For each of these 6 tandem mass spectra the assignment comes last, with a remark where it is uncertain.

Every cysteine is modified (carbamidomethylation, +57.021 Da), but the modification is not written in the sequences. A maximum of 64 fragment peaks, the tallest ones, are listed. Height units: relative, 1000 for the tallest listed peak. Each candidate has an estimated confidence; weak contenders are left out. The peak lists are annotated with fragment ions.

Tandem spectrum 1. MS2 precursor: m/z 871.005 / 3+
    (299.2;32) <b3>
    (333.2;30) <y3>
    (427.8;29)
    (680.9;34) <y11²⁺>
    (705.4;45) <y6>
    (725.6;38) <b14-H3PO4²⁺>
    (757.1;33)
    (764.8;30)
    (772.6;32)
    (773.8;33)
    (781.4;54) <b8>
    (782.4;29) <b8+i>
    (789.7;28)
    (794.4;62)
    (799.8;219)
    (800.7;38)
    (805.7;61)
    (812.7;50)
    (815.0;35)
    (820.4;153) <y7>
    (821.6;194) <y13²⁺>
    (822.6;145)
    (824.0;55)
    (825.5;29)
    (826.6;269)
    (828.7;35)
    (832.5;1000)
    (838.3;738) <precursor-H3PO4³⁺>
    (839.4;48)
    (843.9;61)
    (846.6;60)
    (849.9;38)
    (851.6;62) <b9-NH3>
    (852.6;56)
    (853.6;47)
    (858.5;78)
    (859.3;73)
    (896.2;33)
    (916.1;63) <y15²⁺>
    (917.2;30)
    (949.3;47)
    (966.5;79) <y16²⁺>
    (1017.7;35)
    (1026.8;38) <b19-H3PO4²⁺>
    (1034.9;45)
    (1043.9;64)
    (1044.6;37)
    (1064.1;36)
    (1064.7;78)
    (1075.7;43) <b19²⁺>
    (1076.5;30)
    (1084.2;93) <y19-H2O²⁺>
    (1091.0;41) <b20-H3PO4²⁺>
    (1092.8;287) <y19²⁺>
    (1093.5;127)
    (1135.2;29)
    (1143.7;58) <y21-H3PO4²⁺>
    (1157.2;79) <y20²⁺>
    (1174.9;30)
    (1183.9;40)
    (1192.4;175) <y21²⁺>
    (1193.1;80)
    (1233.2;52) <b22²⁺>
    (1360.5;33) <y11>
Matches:
#1 NLAKPGVTSTS[+79.9663]DS[+79.9663]EDEDDQEGEK (60%)
#2 NLAKPGVTS[+79.9663]TSDS[+79.9663]EDEDDQEGEK (15%)
#3 NLAKPGVTST[+79.9663]SDS[+79.9663]EDEDDQEGEK (10%)
#4 NLAKPGVTS[+79.9663]TS[+79.9663]DSEDEDDQEGEK (5%)
Localization is not certain.
Precursor neutral mass: 2609.993 Da

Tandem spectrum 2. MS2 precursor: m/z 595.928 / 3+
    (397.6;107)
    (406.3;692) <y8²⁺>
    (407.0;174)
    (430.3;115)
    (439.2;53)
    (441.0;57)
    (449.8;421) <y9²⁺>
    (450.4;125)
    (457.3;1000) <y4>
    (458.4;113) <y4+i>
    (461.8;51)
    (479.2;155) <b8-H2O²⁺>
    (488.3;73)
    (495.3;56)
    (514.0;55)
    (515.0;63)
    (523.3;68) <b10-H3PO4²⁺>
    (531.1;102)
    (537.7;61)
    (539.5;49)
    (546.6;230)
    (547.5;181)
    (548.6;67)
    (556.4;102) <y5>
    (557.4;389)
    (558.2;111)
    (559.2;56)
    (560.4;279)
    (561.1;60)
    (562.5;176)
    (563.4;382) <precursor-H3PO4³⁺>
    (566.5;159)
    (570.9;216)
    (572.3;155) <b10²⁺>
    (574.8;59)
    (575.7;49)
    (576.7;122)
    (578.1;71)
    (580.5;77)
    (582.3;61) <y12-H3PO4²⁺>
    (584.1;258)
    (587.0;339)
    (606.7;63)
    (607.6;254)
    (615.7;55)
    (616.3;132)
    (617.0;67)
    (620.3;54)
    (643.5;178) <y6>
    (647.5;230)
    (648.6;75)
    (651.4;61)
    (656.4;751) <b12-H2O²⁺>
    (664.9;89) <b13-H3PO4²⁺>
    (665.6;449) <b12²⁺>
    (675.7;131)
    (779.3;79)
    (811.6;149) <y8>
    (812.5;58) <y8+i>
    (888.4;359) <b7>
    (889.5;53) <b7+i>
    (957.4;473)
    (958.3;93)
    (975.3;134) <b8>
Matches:
#1 RNSS[+79.9663]S[+79.9663]PVSPASVPGQR (45%)
#2 RNS[+79.9663]SS[+79.9663]PVSPASVPGQR (40%)
#3 RNS[+79.9663]S[+79.9663]SPVSPASVPGQR (5%)
Localization is not certain.
Precursor neutral mass: 1784.762 Da

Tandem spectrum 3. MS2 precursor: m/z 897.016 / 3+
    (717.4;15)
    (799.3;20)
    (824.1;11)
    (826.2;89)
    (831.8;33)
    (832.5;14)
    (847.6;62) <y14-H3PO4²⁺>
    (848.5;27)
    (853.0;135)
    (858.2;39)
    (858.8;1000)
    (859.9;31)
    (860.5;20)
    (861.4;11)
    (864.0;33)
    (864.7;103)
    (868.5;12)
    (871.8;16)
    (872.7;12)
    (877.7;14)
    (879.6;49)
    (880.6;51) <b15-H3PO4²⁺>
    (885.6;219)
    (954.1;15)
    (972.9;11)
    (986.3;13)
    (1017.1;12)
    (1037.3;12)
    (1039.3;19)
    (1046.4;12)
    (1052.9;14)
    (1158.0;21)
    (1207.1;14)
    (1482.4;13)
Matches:
#1 QNGSNDS[+79.9663]DRYS[+79.9663]DNDEDSKIELK (45%)
#2 QNGS[+79.9663]NDSDRYS[+79.9663]DNDEDSKIELK (15%)
#3 QNGSNDS[+79.9663]DRY[+79.9663]SDNDEDSKIELK (10%)
#4 QNGSNDSDRY[+79.9663]S[+79.9663]DNDEDSKIELK (5%)
#5 another sequence or form (25%)
Localization is not certain.
Precursor neutral mass: 2688.026 Da

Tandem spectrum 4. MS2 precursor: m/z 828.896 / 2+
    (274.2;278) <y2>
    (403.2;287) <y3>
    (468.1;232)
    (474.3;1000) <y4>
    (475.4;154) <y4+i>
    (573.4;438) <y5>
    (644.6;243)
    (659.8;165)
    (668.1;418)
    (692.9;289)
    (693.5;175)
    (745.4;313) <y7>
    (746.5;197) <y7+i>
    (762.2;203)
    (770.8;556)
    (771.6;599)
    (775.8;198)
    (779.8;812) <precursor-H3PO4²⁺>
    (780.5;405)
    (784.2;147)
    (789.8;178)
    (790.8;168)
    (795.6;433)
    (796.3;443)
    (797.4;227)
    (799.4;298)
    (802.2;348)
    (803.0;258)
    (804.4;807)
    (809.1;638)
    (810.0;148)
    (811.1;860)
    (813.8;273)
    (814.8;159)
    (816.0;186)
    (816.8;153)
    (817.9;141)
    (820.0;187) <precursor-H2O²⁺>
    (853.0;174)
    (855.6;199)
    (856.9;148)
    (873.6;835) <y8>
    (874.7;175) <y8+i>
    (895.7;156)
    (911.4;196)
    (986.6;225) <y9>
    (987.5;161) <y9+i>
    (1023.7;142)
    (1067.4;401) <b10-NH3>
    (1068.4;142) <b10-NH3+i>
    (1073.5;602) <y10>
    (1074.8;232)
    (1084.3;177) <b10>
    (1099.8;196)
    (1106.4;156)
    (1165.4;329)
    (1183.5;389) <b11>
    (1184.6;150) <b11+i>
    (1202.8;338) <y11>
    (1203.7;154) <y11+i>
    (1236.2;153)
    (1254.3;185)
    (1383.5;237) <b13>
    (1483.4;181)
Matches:
#1 SSS[+79.9663]LESLQTAVAEVR (50%)
#2 S[+79.9663]SSLESLQTAVAEVR (25%)
#3 SS[+79.9663]SLESLQTAVAEVR (20%)
Localization is not certain.
Precursor neutral mass: 1655.777 Da

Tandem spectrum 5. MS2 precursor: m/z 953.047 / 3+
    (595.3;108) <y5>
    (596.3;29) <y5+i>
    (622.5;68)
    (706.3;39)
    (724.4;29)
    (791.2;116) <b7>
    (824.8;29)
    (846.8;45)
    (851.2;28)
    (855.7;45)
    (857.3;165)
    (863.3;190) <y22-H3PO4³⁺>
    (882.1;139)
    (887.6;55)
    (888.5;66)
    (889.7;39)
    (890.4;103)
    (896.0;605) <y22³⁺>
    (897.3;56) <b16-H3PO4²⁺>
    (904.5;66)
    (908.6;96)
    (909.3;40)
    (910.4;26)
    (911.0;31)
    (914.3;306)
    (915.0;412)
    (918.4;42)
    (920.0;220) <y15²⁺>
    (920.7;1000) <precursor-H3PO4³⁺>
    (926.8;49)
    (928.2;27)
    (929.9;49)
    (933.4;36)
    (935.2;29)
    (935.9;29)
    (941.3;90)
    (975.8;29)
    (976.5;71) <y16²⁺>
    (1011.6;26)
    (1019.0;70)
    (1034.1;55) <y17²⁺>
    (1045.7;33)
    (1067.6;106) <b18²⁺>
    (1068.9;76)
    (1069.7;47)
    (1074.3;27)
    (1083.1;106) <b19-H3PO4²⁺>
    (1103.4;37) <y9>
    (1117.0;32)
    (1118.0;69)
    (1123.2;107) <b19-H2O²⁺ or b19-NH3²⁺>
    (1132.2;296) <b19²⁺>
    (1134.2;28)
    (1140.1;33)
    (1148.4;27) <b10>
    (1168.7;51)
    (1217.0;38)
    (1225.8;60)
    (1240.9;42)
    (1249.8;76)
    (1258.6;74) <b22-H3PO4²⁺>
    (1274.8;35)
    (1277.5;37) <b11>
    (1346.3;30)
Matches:
#1 TAHNS[+79.9663]EADLEESFNEHELEPSS[+79.9663]PK (75%)
#2 T[+79.9663]AHNSEADLEESFNEHELEPSS[+79.9663]PK (10%)
#3 TAHNS[+79.9663]EADLEESFNEHELEPS[+79.9663]SPK (10%)
Localization is not certain.
Precursor neutral mass: 2856.119 Da

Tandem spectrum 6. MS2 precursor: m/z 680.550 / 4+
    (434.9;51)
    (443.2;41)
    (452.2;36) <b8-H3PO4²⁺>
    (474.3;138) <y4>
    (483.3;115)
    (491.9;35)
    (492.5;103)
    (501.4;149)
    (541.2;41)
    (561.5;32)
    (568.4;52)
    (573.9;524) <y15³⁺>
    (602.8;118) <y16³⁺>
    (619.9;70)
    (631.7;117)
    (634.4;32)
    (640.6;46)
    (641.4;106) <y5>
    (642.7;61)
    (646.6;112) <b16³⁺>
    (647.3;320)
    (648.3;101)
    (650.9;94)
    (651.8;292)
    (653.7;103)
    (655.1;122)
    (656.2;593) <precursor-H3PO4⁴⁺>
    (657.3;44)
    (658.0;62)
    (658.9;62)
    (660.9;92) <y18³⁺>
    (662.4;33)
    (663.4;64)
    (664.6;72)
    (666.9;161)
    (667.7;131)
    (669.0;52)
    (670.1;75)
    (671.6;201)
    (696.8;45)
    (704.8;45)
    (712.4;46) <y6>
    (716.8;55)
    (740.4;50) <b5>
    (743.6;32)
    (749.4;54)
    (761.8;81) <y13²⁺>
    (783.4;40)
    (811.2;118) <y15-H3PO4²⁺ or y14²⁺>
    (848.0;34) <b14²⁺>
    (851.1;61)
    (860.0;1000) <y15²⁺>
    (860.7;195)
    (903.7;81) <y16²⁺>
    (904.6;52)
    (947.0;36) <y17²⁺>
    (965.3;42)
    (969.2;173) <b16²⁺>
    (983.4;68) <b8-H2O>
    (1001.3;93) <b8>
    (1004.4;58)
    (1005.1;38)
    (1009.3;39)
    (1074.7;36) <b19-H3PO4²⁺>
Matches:
#1 TRS[+79.9663]WESSSPVDRPELEAAS[+79.9663]PTTR (50%)
#2 T[+79.9663]RSWESSSPVDRPELEAAS[+79.9663]PTTR (20%)
#3 TRSWES[+79.9663]SSPVDRPELEAAS[+79.9663]PTTR (15%)
#4 TRSWESSS[+79.9663]PVDRPELEAAS[+79.9663]PTTR (5%)
Localization is not certain.
Precursor neutral mass: 2718.171 Da

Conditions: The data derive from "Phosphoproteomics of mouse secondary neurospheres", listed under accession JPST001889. The sample comes from Mus musculus. The study asks whether chitinase-like protein 3 (CHIL3), secreted by endothelial colony-forming cells, acts as a niche factor for neural stem cells. Mouse secondary neurospheres were cultured with recombinant CHIL3 or with control medium plus FGF-2 and EGF for 3 or 7 days, and their phosphoproteomes were compared by label-free nanoLC-MS/MS. Proteins extracted from secondary neurospheres, digested, phosphopeptides enriched by HAMMOC (hydroxy acid-modified metal oxide chromatography), label-free nanoLC-MS/MS on LTQ Orbitrap, Mascot search, phosphopeptide peak areas clustered. The peptides result from digestion with trypsin. Data were collected on LTQ Orbitrap. Fragment masses are of low resolution, good to about 0.5 m/z.